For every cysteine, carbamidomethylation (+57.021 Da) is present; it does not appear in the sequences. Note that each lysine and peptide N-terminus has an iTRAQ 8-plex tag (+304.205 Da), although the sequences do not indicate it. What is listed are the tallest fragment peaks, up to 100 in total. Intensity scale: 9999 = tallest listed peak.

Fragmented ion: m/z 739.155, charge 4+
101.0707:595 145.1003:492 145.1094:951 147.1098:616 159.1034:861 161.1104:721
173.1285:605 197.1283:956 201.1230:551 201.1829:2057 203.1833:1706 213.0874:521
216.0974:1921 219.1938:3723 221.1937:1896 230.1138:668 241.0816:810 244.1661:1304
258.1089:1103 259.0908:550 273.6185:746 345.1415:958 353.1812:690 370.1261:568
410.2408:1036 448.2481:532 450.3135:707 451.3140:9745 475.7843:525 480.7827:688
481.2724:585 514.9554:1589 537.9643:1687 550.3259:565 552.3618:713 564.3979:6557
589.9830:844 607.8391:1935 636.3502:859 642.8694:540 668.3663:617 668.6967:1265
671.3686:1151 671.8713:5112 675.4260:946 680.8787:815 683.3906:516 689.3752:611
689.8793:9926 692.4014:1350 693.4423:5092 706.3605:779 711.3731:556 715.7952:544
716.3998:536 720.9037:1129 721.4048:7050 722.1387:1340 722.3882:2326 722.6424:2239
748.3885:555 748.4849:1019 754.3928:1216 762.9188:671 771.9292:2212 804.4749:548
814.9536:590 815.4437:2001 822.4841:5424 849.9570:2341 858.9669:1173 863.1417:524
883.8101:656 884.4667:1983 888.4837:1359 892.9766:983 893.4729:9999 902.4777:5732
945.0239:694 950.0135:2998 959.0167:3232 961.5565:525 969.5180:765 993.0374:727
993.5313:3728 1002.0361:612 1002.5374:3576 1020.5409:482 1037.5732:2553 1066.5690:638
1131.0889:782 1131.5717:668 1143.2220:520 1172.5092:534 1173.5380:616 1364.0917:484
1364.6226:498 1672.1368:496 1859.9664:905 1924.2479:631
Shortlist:
#1 TSSSKDGAVTSSSLSQEELK: very strong, 99%
Modified residues: only the fixed ones
Chemical formula: C103[13C]21H213N32[15N]3O46
Share of listed intensity explained: 60%
Precursor neutral mass: 2952.591 Da
Peaks accounted for: 101.0707 imm Q | 173.1285 int. VT-CO | 201.1230 int. VT | 216.0974 int. SQ | 230.1138 int. QE-CO | 241.0816 int. EE-H2O | 258.1089 int. QE | 259.0908 int. EE | 345.1415 int. SQE | 451.3140 y1 | 475.7843 y5 2+ | 550.3259 b5 2+ | 564.3979 y2 | 607.8391 b6 2+ | 636.3502 b7 2+ | 671.8713 b8 2+ | 675.4260 y3-H2O | 693.4423 y3 | 721.4048 b9 2+ | 722.3882 int. SSKD | 748.3885 y11-NH3 2+ | 762.9188 b10-H2O 2+ | 771.9292 b10 2+ | 804.4749 y4-H2O | 815.4437 b11 2+ | 822.4841 y4 | 849.9570 b12-H2O 2+ | 858.9669 b12 2+ | 893.4729 b13-H2O 2+ | 902.4777 b13 2+ | 950.0135 b14-H2O 2+ | 959.0167 b14 2+ | 993.5313 b15-H2O 2+ | 1002.5374 b15 2+ | 1020.5409 y6-NH3 | 1037.5732 y6 | 1066.5690 b16 2+ | 1131.0889 b17 2+ | 1131.5717 b17 2+ isotope

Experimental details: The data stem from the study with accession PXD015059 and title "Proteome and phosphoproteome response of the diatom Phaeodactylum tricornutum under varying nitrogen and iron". Derived from Phaeodactylum tricornutum. Sample details: material: cells; fraction: fraction 1. Source instrument: LTQ Orbitrap Velos.